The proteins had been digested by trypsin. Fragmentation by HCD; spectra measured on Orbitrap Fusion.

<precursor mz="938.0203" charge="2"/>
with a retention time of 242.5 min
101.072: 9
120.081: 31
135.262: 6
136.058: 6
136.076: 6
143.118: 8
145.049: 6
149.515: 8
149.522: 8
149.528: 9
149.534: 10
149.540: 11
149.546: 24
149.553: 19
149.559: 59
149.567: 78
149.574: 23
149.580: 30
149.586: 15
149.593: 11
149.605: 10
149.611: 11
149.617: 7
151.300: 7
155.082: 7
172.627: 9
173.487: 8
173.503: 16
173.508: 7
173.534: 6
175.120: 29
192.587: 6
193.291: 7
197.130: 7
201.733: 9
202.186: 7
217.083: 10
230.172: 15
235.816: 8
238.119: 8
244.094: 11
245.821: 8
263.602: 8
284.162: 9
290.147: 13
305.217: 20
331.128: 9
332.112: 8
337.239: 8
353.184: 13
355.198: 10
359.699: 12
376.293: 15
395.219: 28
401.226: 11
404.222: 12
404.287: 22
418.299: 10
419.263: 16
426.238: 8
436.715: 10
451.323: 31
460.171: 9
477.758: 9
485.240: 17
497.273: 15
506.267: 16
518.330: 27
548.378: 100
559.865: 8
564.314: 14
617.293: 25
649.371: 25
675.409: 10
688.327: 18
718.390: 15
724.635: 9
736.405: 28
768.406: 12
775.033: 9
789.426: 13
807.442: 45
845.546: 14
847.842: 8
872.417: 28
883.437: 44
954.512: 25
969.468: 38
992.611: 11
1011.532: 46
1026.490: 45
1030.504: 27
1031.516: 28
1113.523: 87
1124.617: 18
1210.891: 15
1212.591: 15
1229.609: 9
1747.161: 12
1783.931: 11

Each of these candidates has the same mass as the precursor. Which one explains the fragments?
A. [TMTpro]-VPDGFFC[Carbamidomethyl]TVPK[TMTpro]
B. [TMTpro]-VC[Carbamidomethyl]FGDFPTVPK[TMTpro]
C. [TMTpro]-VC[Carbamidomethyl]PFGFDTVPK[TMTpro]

The peptide is [TMTpro]-VC[Carbamidomethyl]FGDFPTVPK[TMTpro] (B).

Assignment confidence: confident, 99%
Assigned peaks: 120.081 is immonium F, 305.217 is cleaved tag, 376.293 is a1, 404.287 is b1, 451.323 is y1, 548.378 is y2, 564.314 is b2, 768.406 is b4, 845.546 is y5, 883.437 is b5, 992.611 is y6, 1030.504 is b6, 1031.516 is b6 M+1